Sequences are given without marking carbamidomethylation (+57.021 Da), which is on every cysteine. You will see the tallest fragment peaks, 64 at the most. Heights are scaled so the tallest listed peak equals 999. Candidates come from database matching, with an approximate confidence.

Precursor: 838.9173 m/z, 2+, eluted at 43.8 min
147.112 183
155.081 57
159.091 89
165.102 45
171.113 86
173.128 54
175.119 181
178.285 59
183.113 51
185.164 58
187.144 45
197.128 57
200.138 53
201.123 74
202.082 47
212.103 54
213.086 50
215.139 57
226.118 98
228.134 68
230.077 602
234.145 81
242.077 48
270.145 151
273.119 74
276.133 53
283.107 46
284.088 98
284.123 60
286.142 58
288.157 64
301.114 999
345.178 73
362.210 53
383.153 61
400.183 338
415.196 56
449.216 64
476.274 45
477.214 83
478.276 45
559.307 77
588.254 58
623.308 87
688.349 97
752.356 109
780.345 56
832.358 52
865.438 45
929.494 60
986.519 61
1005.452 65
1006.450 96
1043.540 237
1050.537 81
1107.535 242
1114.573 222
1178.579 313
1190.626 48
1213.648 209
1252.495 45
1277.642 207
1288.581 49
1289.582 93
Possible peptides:
  NDAVVAGGGAIEM[Oxidation]ELSK, probability 0.90
PTMs: oxidation on M13
Theoretical neutral mass: 1675.8087 Da
Error: +6.8 ppm
Share of listed intensity explained: 68%
Backbone bonds with an ion: 11 of 16
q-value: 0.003
Observed mass: 1675.820 Da
Residues the ladder does not order: N1-D2, G7-A10, E14-L15
Peak annotations: 147.11 y_1; 171.11 int(AV); 173.13 int(LS-CO); 183.11 int(LS-H2O); 201.12 int(LS); 202.08 a_2; 228.13 int(VAG); 230.08 b_2; 234.15 y_2; 273.12 a_3; 283.11 b_3-H2O; 284.09 b_3-NH3; 286.14 int(DAV); 301.11 b_3; 383.15 b_4-NH3; 400.18 b_4; 476.27 y_4; 559.31 y_5-CH4SO; 623.31 y_5; 688.35 y_6-CH4SO; 752.36 y_6; 865.44 y_7; 929.49 y_9-CH4SO; 986.52 y_10-CH4SO; 1043.54 y_11-CH4SO; 1107.54 y_11; 1114.57 y_12-CH4SO; 1178.58 y_12; 1213.65 y_13-CH4SO; 1277.64 y_13

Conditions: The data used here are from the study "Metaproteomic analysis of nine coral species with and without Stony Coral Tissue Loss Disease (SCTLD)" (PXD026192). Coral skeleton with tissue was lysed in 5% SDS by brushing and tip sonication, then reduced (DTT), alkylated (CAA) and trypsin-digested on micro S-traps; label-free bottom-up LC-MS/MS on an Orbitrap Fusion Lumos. Recorded for this sample: organism: Meandrina meandrites; material: coral nubbin (tissue with skeleton). Digested with trypsin. The peptides were measured on Orbitrap Fusion Lumos.